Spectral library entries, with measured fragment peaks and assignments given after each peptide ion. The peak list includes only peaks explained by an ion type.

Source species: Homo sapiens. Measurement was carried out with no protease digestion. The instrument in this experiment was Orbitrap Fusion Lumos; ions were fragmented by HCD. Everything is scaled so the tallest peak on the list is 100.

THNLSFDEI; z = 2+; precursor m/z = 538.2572
{944.415, 81} [b8]
{926.406, 22} [b8-H2O]
{916.414, 11} [a8]
{815.370, 100} [b7]
{700.343, 19} [b6]
{682.327, 30} [b6-H2O]
{553.274, 46} [b5]
{535.263, 39} [b5-H2O]
{525.280, 6} [a5]
{466.241, 40} [b4]
{438.245, 10} [a4]
{392.145, 7} [internal FDE]
{358.161, 7} [y3-H2O]
{353.157, 40} [b3]
{350.135, 7} [internal SFD]
{243.134, 67} [y2-H2O]
{239.114, 53} [b2]
{132.102, 90} [y1]
{120.081, 84} [Imm-F]
{110.071, 12} [Imm-H]
P(correct): 99%

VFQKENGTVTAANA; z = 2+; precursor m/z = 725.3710
{1246.643, 24} [b12]
{1228.641, 14} [b12-H2O]
{1186.571, 13} [y12-NH3]
{1175.608, 19} [b11]
{1158.590, 12} [b11-NH3]
{1157.604, 14} [b11-H2O]
{1104.573, 29} [b10]
{1086.563, 25} [b10-H2O]
{1075.542, 17} [y11]
{1058.521, 19} [y11-NH3]
{1003.521, 62} [b9]
{986.504, 33} [b9-NH3]
{985.511, 30} [b9-H2O]
{904.453, 58} [b8]
{886.444, 38} [b8-H2O]
{803.408, 15} [b7]
{746.381, 25} [b6]
{632.342, 20} [b5]
{629.326, 27} [y7-H2O]
{588.308, 15} [b11++]
{579.303, 44} [b11-H2O++]
{552.789, 38} [b10++]
{543.783, 100} [b10-H2O++]
{502.264, 17} [b9++]
{493.259, 24} [b9-H2O++]
{452.730, 13} [b8++]
{447.221, 15} [y5]
{443.724, 20} [b8-H2O++]
{430.194, 15} [y5-NH3]
{375.203, 30} [b3]
{358.173, 19} [b3-NH3]
{346.173, 11} [y4]
{329.146, 11} [y4-NH3]
{276.134, 20} [internal FQ]
{275.135, 31} [y3]
{258.109, 35} [y3-NH3]
{257.161, 11} [internal QK]
{257.125, 18} [y3-H2O]
{247.144, 53} [b2]
{244.129, 20} [internal TAA]
{226.118, 19} [internal TAA-H2O]
{219.149, 77} [a2]
{204.098, 96} [y2]
{187.071, 63} [y2-NH3]
{186.087, 58} [y2-H2O]
{173.092, 37} [internal TA]
{155.082, 19} [internal TA-H2O]
{145.097, 16} [internal TA-CO]
{143.081, 18} [internal AA]
{120.081, 31} [Imm-F]
{115.087, 11} [internal AA-CO]
P(correct): 99%

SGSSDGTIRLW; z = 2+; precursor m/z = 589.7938
{1034.524, 15} [y9]
{974.491, 6} [b10]
{947.494, 61} [y8]
{946.498, 9} [a10]
{929.486, 10} [y8-H2O]
{860.460, 65} [y7]
{842.451, 9} [y7-H2O]
{745.435, 100} [y6]
{688.415, 24} [y5]
{587.367, 30} [y4]
{580.790, 7} [prec-H2O++]
{508.762, 8} [y9-H2O++]
{474.282, 22} [y3]
{434.152, 8} [b5]
{416.141, 10} [b5-H2O]
{318.181, 10} [y2]
{301.114, 10} [b4-H2O]
{232.093, 20} [b3]
{214.082, 12} [b3-H2O]
{205.097, 24} [y1]
{204.097, 5} [a3]
{159.091, 11} [Imm-W]
{145.061, 30} [b2]
{117.066, 9} [a2]
P(correct): 99%

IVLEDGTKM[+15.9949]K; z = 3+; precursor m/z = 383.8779
{937.471, 5} [y8]
{873.473, 6} [y8-CH4SO]
{824.382, 39} [y7]
{806.373, 18} [y7-H2O]
{760.383, 38} [y7-CH4SO]
{695.340, 40} [y6]
{677.332, 5} [y6-H2O]
{631.342, 40} [y6-CH4SO]
{580.313, 22} [y5]
{518.775, 6} [y9++]
{516.313, 15} [y5-CH4SO]
{469.236, 27} [y8++]
{422.246, 7} [y3]
{412.694, 9} [y7++]
{403.689, 17} [y7-H2O++]
{402.201, 3} [internal DGTK]
{358.245, 6} [y3-CH4SO]
{358.161, 4} [internal LED]
{348.174, 6} [y6++]
{294.148, 15} [y2]
{290.661, 7} [y5++]
{287.171, 3} [internal GTK]
{276.138, 4} [y2-H2O]
{230.150, 8} [y2-CH4SO]
{213.160, 28} [b2]
{185.165, 100} [a2]
{147.113, 7} [y1]
{130.086, 6} [y1-NH3]
{129.102, 79} [y1-H2O]
P(correct): 99%

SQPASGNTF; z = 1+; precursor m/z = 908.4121
{693.321, 100} [y7]
{676.295, 21} [y7-NH3]
{675.310, 32} [y7-H2O]
{579.243, 4} [y6-NH3]
{528.243, 20} [b6]
{525.230, 9} [y5]
{511.215, 12} [b6-NH3]
{510.231, 24} [b6-H2O]
{508.206, 8} [y5-NH3]
{507.219, 10} [y5-H2O]
{500.248, 4} [a6]
{471.222, 4} [b5]
{427.194, 25} [internal PASGN]
{420.189, 7} [y4-H2O]
{384.188, 5} [b4]
{366.177, 4} [b4-H2O]
{363.167, 4} [y3-H2O]
{360.151, 16} [internal SGNT]
{313.151, 22} [b3]
{297.158, 4} [internal QPA]
{285.157, 4} [a3]
{273.120, 8} [internal GNT]
{267.134, 7} [y2]
{259.104, 4} [internal SGN]
{256.129, 27} [internal PAS]
{238.119, 8} [internal PAS-H2O]
{216.098, 36} [b2]
{188.103, 5} [a2]
{120.081, 7} [Imm-F]
P(correct): 99%